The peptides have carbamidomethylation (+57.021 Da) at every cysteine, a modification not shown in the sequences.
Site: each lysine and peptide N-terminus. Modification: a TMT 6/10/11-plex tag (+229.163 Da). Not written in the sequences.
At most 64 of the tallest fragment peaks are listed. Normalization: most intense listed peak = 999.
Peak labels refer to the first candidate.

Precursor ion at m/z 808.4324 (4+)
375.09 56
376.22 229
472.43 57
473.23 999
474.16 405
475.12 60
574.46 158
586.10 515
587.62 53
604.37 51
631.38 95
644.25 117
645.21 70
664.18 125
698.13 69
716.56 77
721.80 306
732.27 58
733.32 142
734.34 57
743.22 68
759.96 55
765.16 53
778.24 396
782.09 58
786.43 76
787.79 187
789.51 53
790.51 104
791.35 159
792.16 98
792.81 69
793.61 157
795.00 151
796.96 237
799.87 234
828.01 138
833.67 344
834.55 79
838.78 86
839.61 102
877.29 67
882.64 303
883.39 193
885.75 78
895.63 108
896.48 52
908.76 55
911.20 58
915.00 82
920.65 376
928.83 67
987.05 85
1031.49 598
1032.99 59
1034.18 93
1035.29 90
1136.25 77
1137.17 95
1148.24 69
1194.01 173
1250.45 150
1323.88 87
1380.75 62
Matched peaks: 473.23 [y2] | 1031.49 [b16 2+] | 586.10 [y3 or y8 2+] | 474.16 [y2 M+1] | 778.24 [y11 2+] | 721.80 [y10 2+] | 799.87 [y19 3+] | 376.22 [y1] | 574.46 [b8 2+] | 733.32 [y4] | 895.63 [b14 2+] | 1034.18 [b7 or y16-NH3 2+] | 838.78 [b13 2+] | 1136.25 [b18 2+] | 734.34 [y4 M+1] | 789.51 [b12 2+] | 604.37 [a3]
Shortlist:
- ICEDSAEILDSDVLDRPLNIM(ox)IPK (near certain)
PTMs: oxidation on M21 | Elemental formula: C134[13C]8H238N32[15N]2O46S2 | Calculated mass: 3229.6980 Da | Intensity explained: 47% | Bonds covered: 10 of 23 | Organism: Homo sapiens | Observed mass: 3229.700 Da | Order taken from the database: I1-S5, A6-I8, L9-D12, D15-R16, P17-L18, N19-I20, M21-I22

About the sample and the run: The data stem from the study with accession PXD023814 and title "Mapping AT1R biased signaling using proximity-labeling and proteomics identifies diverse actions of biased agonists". Species of origin: Homo sapiens. Conditions of this sample: material: cells (streptavidin-enriched proximity-labeled proteins); genotype: doxycycline-inducible AT1R-APEX overexpression; extract: biotin-streptavidin enrichment; method: TMT multiplexed labeling, Orbitrap. Proteins were proteolysed with trypsin. The fragmentation method was CID. MS2 resolution: low (0.5 m/z tolerance).